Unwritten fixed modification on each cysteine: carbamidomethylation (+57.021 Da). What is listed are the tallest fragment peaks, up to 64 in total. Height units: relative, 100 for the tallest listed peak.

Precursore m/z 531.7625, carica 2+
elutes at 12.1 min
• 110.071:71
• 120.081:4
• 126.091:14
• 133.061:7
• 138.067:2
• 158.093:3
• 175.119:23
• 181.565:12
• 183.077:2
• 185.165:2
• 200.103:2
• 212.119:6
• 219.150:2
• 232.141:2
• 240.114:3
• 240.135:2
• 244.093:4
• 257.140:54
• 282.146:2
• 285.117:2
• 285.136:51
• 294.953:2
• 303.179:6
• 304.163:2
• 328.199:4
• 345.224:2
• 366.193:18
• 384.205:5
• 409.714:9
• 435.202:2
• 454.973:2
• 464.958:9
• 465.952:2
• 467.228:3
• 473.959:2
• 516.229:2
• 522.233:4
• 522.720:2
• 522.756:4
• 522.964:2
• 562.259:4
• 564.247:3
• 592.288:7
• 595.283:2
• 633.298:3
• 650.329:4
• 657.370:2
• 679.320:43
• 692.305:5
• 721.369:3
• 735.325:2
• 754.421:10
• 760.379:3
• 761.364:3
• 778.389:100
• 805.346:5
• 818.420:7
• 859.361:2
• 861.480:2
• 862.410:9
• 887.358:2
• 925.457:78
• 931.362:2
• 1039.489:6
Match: HFVSSCK(ac)R
Reliability: 0.99
Modifications: acetylation on K7
Elemental formula: C45H71N15O13S
Theoretical neutral mass: 1061.5076 Da
Mass error: +2.6 ppm
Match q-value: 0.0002
Source protein: Trehalose-phosphatase (TPS2, P31688)
Position in protein: 268-275
What each peak is: y1 +R (175.119) | y2 +K(ac) (345.224) | y4 +SC (592.288) | y5 +S (679.320) | y6 +V (778.389) | y7 +F (925.457) | b2 +HF (285.136) | b3 +V (384.205) | y1-NH3 (158.093) | y2-NH3 (328.199) | y6-H2O (760.379) | y6-NH3 (761.364) | b3-H2O (366.193) | a2 (257.140) | p-H2O²⁺ (522.756) | imm(H) (110.071) | imm(F) (120.081) | imm(K(ac)-NH3) (126.091)

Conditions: Sample: Saccharomyces cerevisiae. Recorded for this sample: material: cells; medium: medium lacking leucine and uracil. The proteins underwent trypsin digestion. The fragmentation method was HCD, and the measurements were made on Orbitrap Eclipse.